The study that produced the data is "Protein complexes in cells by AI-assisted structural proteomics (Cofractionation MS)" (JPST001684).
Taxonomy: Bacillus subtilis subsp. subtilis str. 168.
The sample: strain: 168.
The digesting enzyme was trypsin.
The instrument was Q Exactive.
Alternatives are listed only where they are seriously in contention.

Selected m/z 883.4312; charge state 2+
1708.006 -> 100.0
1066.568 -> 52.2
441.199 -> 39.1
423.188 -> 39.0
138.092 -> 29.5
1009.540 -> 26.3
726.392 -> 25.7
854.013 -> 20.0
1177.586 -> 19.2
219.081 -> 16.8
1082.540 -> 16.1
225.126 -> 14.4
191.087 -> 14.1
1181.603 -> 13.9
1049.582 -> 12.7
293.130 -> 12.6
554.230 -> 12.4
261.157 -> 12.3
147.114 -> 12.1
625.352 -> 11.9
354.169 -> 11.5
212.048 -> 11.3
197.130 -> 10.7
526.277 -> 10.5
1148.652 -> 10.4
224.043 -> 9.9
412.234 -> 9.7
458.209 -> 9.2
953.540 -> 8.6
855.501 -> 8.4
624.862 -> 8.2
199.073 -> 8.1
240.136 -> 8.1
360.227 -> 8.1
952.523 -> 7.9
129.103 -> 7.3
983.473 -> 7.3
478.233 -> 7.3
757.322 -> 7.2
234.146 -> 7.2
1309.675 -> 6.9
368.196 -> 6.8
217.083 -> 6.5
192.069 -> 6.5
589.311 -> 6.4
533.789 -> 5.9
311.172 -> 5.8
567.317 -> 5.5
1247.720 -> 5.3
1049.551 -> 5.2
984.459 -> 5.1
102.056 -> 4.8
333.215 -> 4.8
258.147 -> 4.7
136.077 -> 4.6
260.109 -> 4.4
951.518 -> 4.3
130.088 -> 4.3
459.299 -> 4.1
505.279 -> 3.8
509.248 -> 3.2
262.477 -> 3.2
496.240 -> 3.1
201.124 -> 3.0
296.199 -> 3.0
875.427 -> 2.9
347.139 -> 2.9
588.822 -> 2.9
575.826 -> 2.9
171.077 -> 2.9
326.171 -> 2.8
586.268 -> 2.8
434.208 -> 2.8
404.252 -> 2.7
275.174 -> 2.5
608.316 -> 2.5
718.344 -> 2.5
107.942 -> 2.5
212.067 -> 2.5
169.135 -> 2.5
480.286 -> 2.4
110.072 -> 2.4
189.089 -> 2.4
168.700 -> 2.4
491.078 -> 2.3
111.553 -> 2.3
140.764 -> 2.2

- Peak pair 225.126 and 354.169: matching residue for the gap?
  Taking the difference yields 129.043, in agreement with glutamate (E), residue mass 129.043.

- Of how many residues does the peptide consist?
  Number of residues: 16.

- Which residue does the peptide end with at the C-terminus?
  K (lysine).

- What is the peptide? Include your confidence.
  #1 [Gln->pyro-Glu]-QLESMQGPSVTVNHQK, 99%

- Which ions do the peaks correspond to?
  147.114 is y1, 275.174 is y2, 412.234 is y3, 526.277 is y4, 625.352 is y5, 726.392 is y6, 1009.540 is y9, 505.279 is y9²⁺, 1066.568 is y10, 533.789 is y10²⁺, 225.126 is b2, 354.169 is b3, 441.199 is b4, 757.322 is b7, 129.103 is y1-H2O, 130.088 is y1-NH3, 258.147 is y2-NH3, 509.248 is y4-NH3, 608.316 is y5-NH3, 1049.551 is y10-NH3, 588.822 is y11-H2O²⁺, 589.311 is y11-NH3²⁺, 423.188 is b4-H2O, 554.230 is b5-H2O, 197.130 is a2, 326.171 is a3, 189.089 is int. ES-CO, 191.087 is int. SM-CO, 199.073 is int. ES-H2O, 201.124 is int. VT, 217.083 is int. ES, 219.081 is int. SM, 260.109 is int. MQ, 347.139 is int. SMQ, 102.056 is immonium E, 110.072 is immonium H

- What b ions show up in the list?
  b2, b3, b4 and b7.

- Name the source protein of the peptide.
  8-amino-7-oxononanoate synthase 1 (kbl, O31777), residues 26 to 41.

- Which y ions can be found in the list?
  y1, y2, y3, y4, y5, y6, y9 and y10.